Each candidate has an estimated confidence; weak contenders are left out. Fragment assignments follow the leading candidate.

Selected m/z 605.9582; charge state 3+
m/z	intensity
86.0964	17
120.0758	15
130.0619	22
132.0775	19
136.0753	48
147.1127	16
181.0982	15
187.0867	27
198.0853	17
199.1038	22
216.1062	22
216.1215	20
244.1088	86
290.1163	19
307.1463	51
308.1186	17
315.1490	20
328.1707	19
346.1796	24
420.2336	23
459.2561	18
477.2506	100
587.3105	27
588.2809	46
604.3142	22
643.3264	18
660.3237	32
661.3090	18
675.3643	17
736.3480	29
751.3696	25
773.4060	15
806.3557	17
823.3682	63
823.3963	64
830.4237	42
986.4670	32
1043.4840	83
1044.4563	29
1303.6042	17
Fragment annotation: 147.1127 [y1 +K] | 307.1463 [y2 +C(cam)] | 420.2336 [y3 +L] | 477.2506 [y4 +G] | 736.3480 [y6 +MQ] | 823.3682 [y7 +S] | 986.4670 [y8 +Y] | 1043.4840 [y9 +G] | 1303.6042 [y11 +FL] | 751.3696 [y13(2+) +PT] | 244.1088 [b2 +GW] | 315.1490 [b3 +A] | 660.3237 [b6 +PTF] | 773.4060 [b7 +L] | 830.4237 [b8 +G] | 290.1163 [y2-NH3] | 588.2809 [y5-NH3] | 806.3557 [y7-NH3] | 328.1707 [int PTF-H2O] | 346.1796 [int PTF] | 86.0964 [imm(L/I)] | 136.0753 [imm(Y)]
Rank 1: GWAPTFLGYSMQGLC(cam)K [99%]
PTMs: carbamidomethylation on C15
Molecular formula: C83H122N20O22S2
Intensity explained: 67%
Bonds covered: 12 of 15
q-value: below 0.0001
Species: Homo sapiens
Precursor neutral mass: 1814.853 Da
Residues the ladder does not order: G1-W2, P4-T5, M11-Q12

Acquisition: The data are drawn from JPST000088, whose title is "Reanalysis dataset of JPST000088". Derived from Homo sapiens. Digestion enzyme: trypsin. Acquisition instrument: TripleTOF 5600.